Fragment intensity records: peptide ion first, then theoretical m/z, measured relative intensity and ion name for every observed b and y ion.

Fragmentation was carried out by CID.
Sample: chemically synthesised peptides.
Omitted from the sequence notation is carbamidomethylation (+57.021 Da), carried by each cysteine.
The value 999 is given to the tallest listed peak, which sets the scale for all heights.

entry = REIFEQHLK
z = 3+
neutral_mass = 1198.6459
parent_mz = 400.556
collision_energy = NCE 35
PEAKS
147.113 [187] y1
199.132 [62] y3^2+
200.121 [25] b3^2+
260.197 [350] y2
263.161 [175] y4^2+
273.655 [50] b4^2+
286.151 [487] b2
327.682 [100] y5^2+
338.177 [62] b5^2+
399.235 [37] b3
457.758 [187] y7^2+
470.735 [999] b7^2+
525.314 [475] y4
527.277 [537] b8^2+
546.303 [824] b4
654.357 [637] y5
675.346 [487] b5
801.425 [62] y6
803.405 [212] b6
940.464 [25] b7

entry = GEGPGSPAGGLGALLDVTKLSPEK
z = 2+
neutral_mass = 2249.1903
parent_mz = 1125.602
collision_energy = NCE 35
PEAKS
373.208 [90] y3
460.240 [120] y4
485.199 [40] b6
573.324 [90] y5
582.252 [20] b7
653.289 [30] b8
701.419 [80] y6
710.310 [20] b9
767.332 [30] b10
799.462 [50] y16^2+
802.467 [110] y7
834.980 [20] y17^2+
839.444 [20] b19^2+
880.416 [90] b11
883.507 [490] y18^2+
895.986 [10] b20^2+
901.535 [290] y8
927.023 [90] y19^2+
937.437 [60] b12
939.502 [60] b21^2+
955.533 [30] y20^2+
1004.060 [360] y21^2+
1008.474 [50] b13
1016.562 [200] y9
1032.570 [999] y22^2+
1052.550 [70] b23^2+
1129.646 [30] y10
1234.643 [60] b15
1242.730 [150] y11
1313.767 [90] y12
1349.670 [160] b16
1370.789 [290] y13
1448.738 [50] b17
1483.873 [90] y14
1540.895 [80] y15
1549.786 [40] b18
1597.916 [200] y16
1668.953 [50] y17
1677.881 [50] b19
1766.006 [310] y18
1790.965 [90] b20
1853.038 [20] y19
1877.997 [160] b21

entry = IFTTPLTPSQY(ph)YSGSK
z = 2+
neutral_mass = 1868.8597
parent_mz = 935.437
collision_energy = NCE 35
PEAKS
362.207 [20] b3
378.198 [20] y4
463.255 [40] b4
541.262 [20] y5
599.245 [20] y10^2+
655.787 [90] y11^2+
673.392 [80] b6
704.313 [579] y12^2+
754.837 [220] y13^2+
774.440 [100] b7
784.291 [40] y6
805.361 [110] y14^2+
871.492 [10] b8
878.895 [20] y15^2+
912.350 [20] y7
999.382 [70] y8
1086.583 [10] b10
1096.435 [999] y9
1197.482 [450] y10
1310.566 [40] y11
1407.619 [789] y12
1492.676 [10] b12
1508.667 [40] y13
1609.715 [30] y14

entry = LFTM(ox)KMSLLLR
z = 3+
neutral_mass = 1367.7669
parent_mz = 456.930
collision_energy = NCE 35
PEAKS
175.119 [20] y1
201.147 [20] y3^2+
261.160 [130] b2
288.203 [60] y2
362.207 [20] b3
366.725 [30] y6^2+
384.693 [40] b6^2+
401.287 [120] y3
428.209 [80] b7^2+
430.773 [30] y7^2+
484.751 [30] b8^2+
504.291 [30] y8^2+
509.243 [10] b4
514.371 [50] y4
541.293 [30] b9^2+
554.815 [999] y9^2+
601.403 [80] y5
628.349 [160] y10^2+
637.338 [10] b5

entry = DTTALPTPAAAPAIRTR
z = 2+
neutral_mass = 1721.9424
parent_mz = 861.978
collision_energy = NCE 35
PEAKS
389.167 [20] b4
432.268 [10] y3
502.251 [30] b5
512.307 [30] y10^2+
545.352 [10] y4
562.830 [10] y11^2+
599.304 [10] b6
611.357 [120] y12^2+
667.899 [40] y13^2+
700.351 [20] b7
703.417 [40] y14^2+
713.442 [50] y6
724.399 [20] b15^2+
753.941 [40] y15^2+
774.923 [20] b16^2+
784.479 [30] y7
797.404 [30] b8
804.465 [999] y16^2+
855.516 [10] y8
1023.606 [40] y10
1107.568 [20] b12
1124.653 [10] y11
1178.605 [30] b13
1221.706 [110] y12
1291.689 [10] b14
1447.790 [20] b15
1548.838 [30] b16

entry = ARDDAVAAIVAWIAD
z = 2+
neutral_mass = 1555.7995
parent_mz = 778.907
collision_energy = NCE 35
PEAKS
318.166 [100] y3
442.235 [160] b9^2+
458.199 [30] b4
491.769 [100] b10^2+
504.245 [170] y4
527.288 [210] b11^2+
529.237 [60] b5
575.282 [210] y5
620.328 [949] b12^2+
628.305 [240] b6
674.351 [509] y6
676.870 [819] b13^2+
699.342 [180] b7
712.388 [819] b14^2+
743.388 [20] y14^2+
770.379 [110] b8
787.435 [110] y7
858.472 [70] y8
883.463 [999] b9
929.509 [100] y9
982.532 [689] b10
1028.578 [40] y10
1053.569 [649] b11
1214.642 [20] y12
1239.648 [480] b12
1352.732 [30] b13

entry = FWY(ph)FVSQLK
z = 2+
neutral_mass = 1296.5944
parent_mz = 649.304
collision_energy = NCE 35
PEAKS
260.197 [30] y2
334.155 [200] b2
388.255 [20] y3
475.287 [210] y4
574.356 [80] y5
577.185 [180] b3
721.424 [210] y6
724.253 [60] b4
823.321 [100] b5
910.354 [20] b6
964.454 [999] y7
1038.412 [30] b7
1150.533 [20] y8
1151.496 [60] b8

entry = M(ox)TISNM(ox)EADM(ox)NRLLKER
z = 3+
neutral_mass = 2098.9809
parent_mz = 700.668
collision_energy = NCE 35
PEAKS
249.090 [50] b2
362.174 [60] b3
538.306 [90] y8^2+
545.341 [10] y4
595.819 [20] y9^2+
631.338 [60] y10^2+
658.425 [120] y5
769.377 [20] y12^2+
826.398 [140] y13^2+
839.327 [30] b7
869.914 [999] y14^2+
926.456 [450] y15^2+
963.442 [20] b16^2+
976.980 [60] y16^2+
1025.391 [10] b9